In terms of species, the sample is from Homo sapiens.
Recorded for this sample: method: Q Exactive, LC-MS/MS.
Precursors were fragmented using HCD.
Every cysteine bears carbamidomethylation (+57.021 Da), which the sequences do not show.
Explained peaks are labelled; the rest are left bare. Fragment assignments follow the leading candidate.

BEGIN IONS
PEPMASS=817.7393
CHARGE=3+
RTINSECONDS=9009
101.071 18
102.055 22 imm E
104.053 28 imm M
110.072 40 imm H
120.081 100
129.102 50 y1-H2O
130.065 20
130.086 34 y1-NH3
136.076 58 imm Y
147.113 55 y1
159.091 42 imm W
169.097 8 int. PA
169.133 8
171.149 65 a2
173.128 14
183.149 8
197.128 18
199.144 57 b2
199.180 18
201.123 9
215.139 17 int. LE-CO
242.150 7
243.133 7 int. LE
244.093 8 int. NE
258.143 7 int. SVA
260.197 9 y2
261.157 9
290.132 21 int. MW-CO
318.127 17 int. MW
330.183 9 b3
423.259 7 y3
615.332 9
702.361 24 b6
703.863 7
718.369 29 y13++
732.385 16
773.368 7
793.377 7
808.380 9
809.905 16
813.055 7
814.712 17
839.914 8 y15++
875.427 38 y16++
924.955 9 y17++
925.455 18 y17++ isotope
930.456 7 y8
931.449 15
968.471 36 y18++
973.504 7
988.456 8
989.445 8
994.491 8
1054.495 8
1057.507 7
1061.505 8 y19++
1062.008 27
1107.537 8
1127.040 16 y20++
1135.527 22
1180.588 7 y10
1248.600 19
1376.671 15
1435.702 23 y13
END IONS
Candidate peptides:
* VVMWSVANEPASHLESAGYYLK | very strong
PTMs: none
Theoretical neutral mass: 2450.1940 Da
Explained intensity: 62%
Bond coverage: 12 of 21
Order not fixed by the main ion series: N8-E9, P10-S12, H13-L14, E15-Y19